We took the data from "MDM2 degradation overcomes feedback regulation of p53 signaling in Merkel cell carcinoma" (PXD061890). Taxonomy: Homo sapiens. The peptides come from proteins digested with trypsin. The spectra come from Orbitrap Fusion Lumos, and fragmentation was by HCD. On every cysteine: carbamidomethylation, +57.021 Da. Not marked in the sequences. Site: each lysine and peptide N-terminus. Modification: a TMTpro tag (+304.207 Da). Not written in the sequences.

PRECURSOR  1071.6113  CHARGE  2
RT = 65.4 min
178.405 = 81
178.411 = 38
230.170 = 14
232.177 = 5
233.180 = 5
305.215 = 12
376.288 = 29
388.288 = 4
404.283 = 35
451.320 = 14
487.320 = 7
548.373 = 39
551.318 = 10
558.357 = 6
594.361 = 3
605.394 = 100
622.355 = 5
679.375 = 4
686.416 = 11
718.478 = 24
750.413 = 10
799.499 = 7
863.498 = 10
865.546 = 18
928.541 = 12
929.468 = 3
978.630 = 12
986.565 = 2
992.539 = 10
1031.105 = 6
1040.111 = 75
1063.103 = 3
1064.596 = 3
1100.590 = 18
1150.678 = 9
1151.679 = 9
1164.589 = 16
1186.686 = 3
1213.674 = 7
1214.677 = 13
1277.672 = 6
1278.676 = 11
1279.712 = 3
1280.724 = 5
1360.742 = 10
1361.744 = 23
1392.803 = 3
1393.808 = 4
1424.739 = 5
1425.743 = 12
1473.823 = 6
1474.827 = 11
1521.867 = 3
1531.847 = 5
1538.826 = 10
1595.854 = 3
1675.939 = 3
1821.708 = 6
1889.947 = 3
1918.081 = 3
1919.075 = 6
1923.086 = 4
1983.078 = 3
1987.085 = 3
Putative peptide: VM[Oxidation]AGALEGDIFIGPK (toss-up, 60%) or VM[Oxidation]AGALEGDLFIGPK (toss-up, 40%)
Leucine and isoleucine cannot be told apart here.
Precursor neutral mass: 2141.208 Da
Marked peaks under the best match:
305.22: cleaved tag
376.29: a1
404.28: b1
451.32: y1
487.32: b2-CH4SO
548.37: y2
551.32: b2
558.36: b3-CH4SO
594.36: a3
605.39: y3
622.36: b3
679.38: b4
686.42: b5-CH4SO
718.48: y4
750.41: b5
799.50: b6-CH4SO
863.50: b6
865.55: y5
928.54: b7-CH4SO
978.63: y6
992.54: b7
1063.10: parent-NH3²⁺
1100.59: b9-CH4SO
1150.68: y8
1151.68: y8 13C
1164.59: b9
1213.67: b10-CH4SO
1277.67: b10
1279.71: y9
1360.74: b11-CH4SO
1392.80: y10
1424.74: b11
1473.82: b12-CH4SO